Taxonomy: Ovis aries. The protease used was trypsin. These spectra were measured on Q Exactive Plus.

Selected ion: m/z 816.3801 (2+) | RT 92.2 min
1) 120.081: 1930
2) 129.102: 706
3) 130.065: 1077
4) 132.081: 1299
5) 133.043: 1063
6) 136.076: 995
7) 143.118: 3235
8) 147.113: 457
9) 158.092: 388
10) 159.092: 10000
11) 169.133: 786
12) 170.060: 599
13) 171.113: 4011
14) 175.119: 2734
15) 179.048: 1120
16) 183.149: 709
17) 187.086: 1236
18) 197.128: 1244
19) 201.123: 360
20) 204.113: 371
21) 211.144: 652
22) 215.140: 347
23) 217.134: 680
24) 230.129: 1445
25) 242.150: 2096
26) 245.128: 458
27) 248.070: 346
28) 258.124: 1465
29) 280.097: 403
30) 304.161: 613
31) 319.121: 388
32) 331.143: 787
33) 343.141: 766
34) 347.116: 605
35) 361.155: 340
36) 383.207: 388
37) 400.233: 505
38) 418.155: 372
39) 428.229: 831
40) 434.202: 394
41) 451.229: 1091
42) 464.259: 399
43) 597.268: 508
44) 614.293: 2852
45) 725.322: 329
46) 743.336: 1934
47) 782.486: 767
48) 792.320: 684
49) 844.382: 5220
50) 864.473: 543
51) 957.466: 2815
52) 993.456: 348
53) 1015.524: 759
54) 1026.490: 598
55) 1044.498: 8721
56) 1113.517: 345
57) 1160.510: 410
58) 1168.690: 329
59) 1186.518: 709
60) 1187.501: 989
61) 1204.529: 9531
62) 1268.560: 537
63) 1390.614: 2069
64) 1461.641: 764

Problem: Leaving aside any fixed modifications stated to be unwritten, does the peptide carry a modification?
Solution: Yes: carbamidomethylation on C5.

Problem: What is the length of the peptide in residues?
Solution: Peptide length = 13 residues.

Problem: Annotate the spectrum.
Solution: imm F = 120.081, imm C(cam) = 133.043, imm Y = 136.076, a2 = 143.118, y1-17 = 158.092, imm W = 159.092, b2 = 171.113, y1 = 175.119, internal-LT-18 = 197.128, internal-SL = 201.123, internal-LT = 215.140, internal-AW-28 = 230.129, b3 = 242.150, internal-C[Carbamidomethyl]S = 248.070, internal-AW = 258.124, y2 = 304.161, internal-WC[Carbamidomethyl]-28 = 319.121, internal-C[Carbamidomethyl]SL-18 = 343.141, internal-WC[Carbamidomethyl] = 347.116, internal-C[Carbamidomethyl]SL = 361.155, a4 = 400.233, internal-AWC[Carbamidomethyl] = 418.155, b4 = 428.229, y3-17 = 434.202, y3 = 451.229, y4-17 = 597.268, y4 = 614.293, y5-18 = 725.322, y5 = 743.336, y6 = 844.382, y7 = 957.466, y8-18 = 1026.490, y8 = 1044.498, y9-18 = 1186.518, y9-17 = 1187.501, y9 = 1204.529, y10 = 1390.614, y11 = 1461.641

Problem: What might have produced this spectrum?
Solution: GLAWC[Carbamidomethyl]SLTEYFER, high